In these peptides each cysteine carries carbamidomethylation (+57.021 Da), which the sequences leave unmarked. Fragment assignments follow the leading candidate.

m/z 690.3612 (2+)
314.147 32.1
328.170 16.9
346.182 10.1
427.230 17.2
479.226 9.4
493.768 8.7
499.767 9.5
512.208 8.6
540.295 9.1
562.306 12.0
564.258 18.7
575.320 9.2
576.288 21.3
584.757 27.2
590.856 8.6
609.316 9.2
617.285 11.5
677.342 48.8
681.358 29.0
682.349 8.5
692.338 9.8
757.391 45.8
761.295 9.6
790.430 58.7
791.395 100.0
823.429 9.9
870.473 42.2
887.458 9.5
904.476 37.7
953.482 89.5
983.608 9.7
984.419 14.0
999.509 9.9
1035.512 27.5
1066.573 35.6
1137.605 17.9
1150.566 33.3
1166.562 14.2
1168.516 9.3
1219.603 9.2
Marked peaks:
  564.258 y(5)
  677.342 y(6)
  790.430 y(7)
  953.482 y(8)
  1066.573 y(9)
  1137.605 y(10)
  314.147 b(3)
  427.230 b(4)
  681.358 precursor-H2O++
Possible sequences: {"NQALYLICTGAR": "low", "NQALYLLCTGAR": "low"}
Mass alone cannot separate the I and L versions.

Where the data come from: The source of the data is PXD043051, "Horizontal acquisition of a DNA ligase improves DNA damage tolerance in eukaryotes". Sample from Adineta vaga. Sample details: material: whole animal soluble protein extract. Protein digestion was performed with trypsin. Mass spectrometer used: timsTOF Pro.